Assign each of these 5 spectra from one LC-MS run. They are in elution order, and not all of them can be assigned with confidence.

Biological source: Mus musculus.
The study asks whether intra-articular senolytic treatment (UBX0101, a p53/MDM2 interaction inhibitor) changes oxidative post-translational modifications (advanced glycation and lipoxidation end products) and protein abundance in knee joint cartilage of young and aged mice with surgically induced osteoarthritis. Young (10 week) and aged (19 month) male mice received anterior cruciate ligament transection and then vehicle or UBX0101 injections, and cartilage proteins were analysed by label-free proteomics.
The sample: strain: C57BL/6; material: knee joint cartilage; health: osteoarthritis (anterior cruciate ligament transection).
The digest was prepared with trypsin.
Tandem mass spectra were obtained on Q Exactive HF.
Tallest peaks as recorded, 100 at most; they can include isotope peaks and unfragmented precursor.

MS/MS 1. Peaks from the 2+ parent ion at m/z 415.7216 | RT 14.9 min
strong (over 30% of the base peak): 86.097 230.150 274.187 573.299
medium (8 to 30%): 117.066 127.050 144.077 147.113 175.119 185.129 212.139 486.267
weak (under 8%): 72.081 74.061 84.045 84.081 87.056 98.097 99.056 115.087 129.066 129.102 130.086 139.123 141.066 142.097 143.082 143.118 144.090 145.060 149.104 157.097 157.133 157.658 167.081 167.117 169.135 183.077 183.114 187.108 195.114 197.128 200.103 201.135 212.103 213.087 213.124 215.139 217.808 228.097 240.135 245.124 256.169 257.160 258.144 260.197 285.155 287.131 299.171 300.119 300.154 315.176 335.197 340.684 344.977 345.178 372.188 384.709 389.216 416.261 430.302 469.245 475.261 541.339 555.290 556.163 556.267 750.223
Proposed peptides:
1. [+57.0215]-SISPDVR 0.75
Marked peaks:
* 72.081 = imm(V)
* 86.097 = imm(L/I)
* 117.066 = a1
* 145.060 = b1
* 175.119 = y1
* 213.087 = internal-PD
* 230.150 = a2
* 240.135 = b2-H2O
* 257.160 = y2-NH3
* 258.144 = b2
* 274.187 = y2
* 300.119 = internal-SPD
* 345.178 = b3
* 372.188 = y3-NH3
* 389.216 = y3
* 469.245 = y4-NH3
* 486.267 = y4
* 555.290 = y5-H2O
* 556.267 = y5-NH3
* 573.299 = y5

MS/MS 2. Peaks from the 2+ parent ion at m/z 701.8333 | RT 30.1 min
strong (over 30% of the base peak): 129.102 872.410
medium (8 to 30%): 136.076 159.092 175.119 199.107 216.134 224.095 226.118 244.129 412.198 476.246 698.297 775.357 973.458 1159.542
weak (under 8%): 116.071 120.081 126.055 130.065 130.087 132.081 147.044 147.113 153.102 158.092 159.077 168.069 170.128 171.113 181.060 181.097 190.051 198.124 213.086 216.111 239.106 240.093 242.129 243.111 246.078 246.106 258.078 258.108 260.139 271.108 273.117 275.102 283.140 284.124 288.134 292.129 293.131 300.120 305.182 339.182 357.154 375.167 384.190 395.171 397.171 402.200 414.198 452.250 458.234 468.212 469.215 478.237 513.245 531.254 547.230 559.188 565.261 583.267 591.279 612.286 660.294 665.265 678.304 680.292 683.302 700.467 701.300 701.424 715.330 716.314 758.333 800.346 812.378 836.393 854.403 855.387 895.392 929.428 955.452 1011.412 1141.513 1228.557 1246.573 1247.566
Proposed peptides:
1. [+57.0215]-VSWTPPSDSVDR 0.85
Molecular formula: C60H91N17O22
Protein match: Collagen alpha-1(XII) chain (Col12a1, Q60847)
Marked peaks:
* 129.102 = a1
* 158.092 = y1-NH3
* 159.092 = imm(W)
* 171.113 = internal-TP-CO
* 175.119 = y1
* 181.097 = internal-TP-H2O
* 199.107 = internal-TP
* 216.134 = a2
* 226.118 = b2-H2O
* 244.129 = b2
* 260.139 = internal-WT-CO
* 273.117 = y2-NH3
* 288.134 = internal-WT
* 300.120 = internal-PSD
* 357.154 = internal-SWT-H2O
* 375.167 = internal-SWT
* 397.171 = internal-PPSD
* 412.198 = b3-H2O
* 458.234 = y4-H2O
* 476.246 = y4
* 513.245 = b4-H2O
* 531.254 = b4
* 591.279 = y5
* 660.294 = y6-H2O
* 678.304 = y6
* 758.333 = y7-NH3
* 775.357 = y7
* 854.403 = y8-H2O
* 855.387 = y8-NH3
* 872.410 = y8
* 955.452 = y9-H2O
* 973.458 = y9
* 1159.542 = y10
* 1228.557 = b11
* 1246.573 = y11

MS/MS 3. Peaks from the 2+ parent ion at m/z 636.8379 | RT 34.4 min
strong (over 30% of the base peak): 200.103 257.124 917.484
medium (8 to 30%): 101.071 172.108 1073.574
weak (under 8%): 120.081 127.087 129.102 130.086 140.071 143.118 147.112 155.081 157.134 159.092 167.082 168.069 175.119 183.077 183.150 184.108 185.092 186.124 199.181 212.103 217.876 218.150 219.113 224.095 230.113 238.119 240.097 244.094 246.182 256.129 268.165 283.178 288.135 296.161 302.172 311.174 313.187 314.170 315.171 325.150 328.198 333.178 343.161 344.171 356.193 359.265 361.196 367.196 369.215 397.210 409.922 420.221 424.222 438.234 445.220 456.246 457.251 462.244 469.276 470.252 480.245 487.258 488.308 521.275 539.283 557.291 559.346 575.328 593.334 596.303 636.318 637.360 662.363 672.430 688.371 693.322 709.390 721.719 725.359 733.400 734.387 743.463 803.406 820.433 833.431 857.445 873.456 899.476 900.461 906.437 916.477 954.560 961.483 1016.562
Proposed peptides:
1. [+57.0215]-AAGVPSASITWR 0.70
Marked peaks:
* 101.071 = a1
* 159.092 = imm(W)
* 167.082 = internal-PS-H2O
* 172.108 = a2
* 175.119 = y1
* 185.092 = internal-PS
* 200.103 = b2
* 238.119 = internal-PSA-H2O
* 256.129 = internal-PSA
* 257.124 = b3
* 288.135 = internal-TW
* 302.172 = internal-SIT
* 328.198 = a4
* 343.161 = internal-PSAS
* 344.171 = y2-NH3
* 356.193 = b4
* 361.196 = y2
* 445.220 = y3-NH3
* 456.246 = internal-PSASI
* 462.244 = y3
* 557.291 = internal-PSASIT
* 575.328 = y4
* 662.363 = y5
* 733.400 = y6
* 803.406 = y7-NH3
* 820.433 = y7
* 899.476 = y8-H2O
* 900.461 = y8-NH3
* 917.484 = y8
* 1016.562 = y9
* 1073.574 = y10

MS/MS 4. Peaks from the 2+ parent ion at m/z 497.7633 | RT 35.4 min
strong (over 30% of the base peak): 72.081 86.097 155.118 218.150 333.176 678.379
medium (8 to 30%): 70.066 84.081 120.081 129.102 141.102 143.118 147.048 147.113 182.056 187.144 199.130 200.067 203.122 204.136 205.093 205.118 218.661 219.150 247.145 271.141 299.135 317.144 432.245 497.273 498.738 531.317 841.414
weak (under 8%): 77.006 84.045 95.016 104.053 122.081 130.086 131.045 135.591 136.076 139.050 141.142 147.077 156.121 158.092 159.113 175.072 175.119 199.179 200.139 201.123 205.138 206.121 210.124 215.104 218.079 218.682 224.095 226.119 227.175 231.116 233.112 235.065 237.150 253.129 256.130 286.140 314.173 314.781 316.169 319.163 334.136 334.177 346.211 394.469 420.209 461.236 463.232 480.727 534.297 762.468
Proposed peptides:
1. [+43.0058]-SSVFVVDAK 0.90
Molecular formula: C44H71N11O15
Marked peaks:
* 72.081 = imm(V)
* 84.081 = imm(K-NH3)
* 120.081 = imm(F)
* 129.102 = y1-H2O
* 130.086 = y1-NH3
* 131.045 = b1
* 147.113 = y1
* 200.067 = b2-H2O
* 200.139 = y2-H2O
* 201.123 = y2-NH3
* 215.104 = internal-VD
* 218.079 = b2
* 218.150 = y2
* 219.150 = internal-VF-CO
* 247.145 = internal-VF
* 286.140 = internal-VDA
* 299.135 = b3-H2O
* 314.173 = internal-VVD
* 317.144 = b3
* 333.176 = y3
* 334.177 = internal-SVF
* 346.211 = internal-VFV
* 432.245 = y4
* 461.236 = internal-FVVD
* 531.317 = y5
* 678.379 = y6

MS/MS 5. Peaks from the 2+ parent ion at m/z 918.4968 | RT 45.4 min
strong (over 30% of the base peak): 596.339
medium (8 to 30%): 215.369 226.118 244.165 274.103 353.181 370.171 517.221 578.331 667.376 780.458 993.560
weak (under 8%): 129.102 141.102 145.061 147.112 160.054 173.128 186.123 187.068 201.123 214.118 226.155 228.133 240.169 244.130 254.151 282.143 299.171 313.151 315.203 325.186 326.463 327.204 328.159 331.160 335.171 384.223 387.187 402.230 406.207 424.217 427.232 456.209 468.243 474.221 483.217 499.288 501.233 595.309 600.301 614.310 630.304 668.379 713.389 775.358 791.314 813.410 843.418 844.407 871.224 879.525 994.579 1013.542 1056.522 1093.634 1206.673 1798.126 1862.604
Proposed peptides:
1. [+43.0058]-SISGEINVNVIAPPSAPK 0.90
Molecular formula: C80H134N22O27
Protein match: Titin (Ttn, A2ASS6)
Marked peaks:
* 129.102 = y1-H2O
* 145.061 = internal-SG
* 147.112 = y1
* 173.128 = internal-IS-CO
* 186.123 = internal-NV-CO
* 201.123 = internal-IS
* 214.118 = internal-NV
* 226.118 = b2-H2O
* 226.155 = y2-H2O
* 228.133 = internal-IN
* 244.130 = b2
* 244.165 = y2
* 274.103 = internal-SGE
* 282.143 = internal-PPS
* 313.151 = b3-H2O
* 315.203 = y3
* 327.204 = internal-INV
* 328.159 = internal-NVN
* 331.160 = b3
* 353.181 = internal-APPS
* 370.171 = b4-H2O
* 384.223 = y4-H2O
* 387.187 = internal-ISGE
* 402.230 = y4
* 499.288 = y5
* 517.221 = b5
* 578.331 = y6-H2O
* 596.339 = y6
* 630.304 = b6
* 667.376 = y7
* 668.379 = y7 isotope
* 780.458 = y8
* 843.418 = b8
* 879.525 = y9
* 993.560 = y10
* 1056.522 = b10
* 1206.673 = y12